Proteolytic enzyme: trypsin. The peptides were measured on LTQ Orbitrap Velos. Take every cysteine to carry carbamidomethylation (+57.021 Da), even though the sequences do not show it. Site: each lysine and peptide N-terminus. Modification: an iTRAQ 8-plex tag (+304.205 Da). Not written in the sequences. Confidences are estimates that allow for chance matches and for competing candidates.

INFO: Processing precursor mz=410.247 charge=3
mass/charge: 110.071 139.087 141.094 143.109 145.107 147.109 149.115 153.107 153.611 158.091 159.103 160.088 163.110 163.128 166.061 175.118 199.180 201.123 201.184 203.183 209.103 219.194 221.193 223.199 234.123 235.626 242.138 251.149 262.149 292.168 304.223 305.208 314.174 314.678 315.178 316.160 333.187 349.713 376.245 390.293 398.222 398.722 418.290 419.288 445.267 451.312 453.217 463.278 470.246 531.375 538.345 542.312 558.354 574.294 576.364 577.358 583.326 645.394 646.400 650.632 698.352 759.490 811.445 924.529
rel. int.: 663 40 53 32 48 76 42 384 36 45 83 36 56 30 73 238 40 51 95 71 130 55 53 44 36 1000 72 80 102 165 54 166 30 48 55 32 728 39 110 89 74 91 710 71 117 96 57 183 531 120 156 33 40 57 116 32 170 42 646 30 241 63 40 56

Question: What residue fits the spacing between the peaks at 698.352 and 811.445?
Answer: Here the gap is 113.093, a match for leucine or isoleucine (L/I) with its residue mass of 113.084.

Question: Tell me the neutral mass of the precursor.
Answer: Result 1227.719 Da; calc: (m/z − 1.00728) × 3.

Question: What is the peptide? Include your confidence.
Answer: LIDIHASR (prob. 99%)

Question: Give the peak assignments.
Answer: imm. H = 110.071, y1-17 = 158.091, y1 = 175.118, int(HA) = 209.103, y4^2 = 235.626, int(IH) = 251.149, y2 = 262.149, y5^2 = 292.168, y3-18 = 315.178, y3-17 = 316.160, y3 = 333.187, a1 = 390.293, b1 = 418.290, y4-17 = 453.217, y4 = 470.246, b2 = 531.375, y5 = 583.326, b3 = 646.400, y6 = 698.352, b4 = 759.490, y7 = 811.445

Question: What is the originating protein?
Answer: FHA domain-containing protein (PTTT1_LOCUS54541, A0A8J9SI59), residues 234 to 241.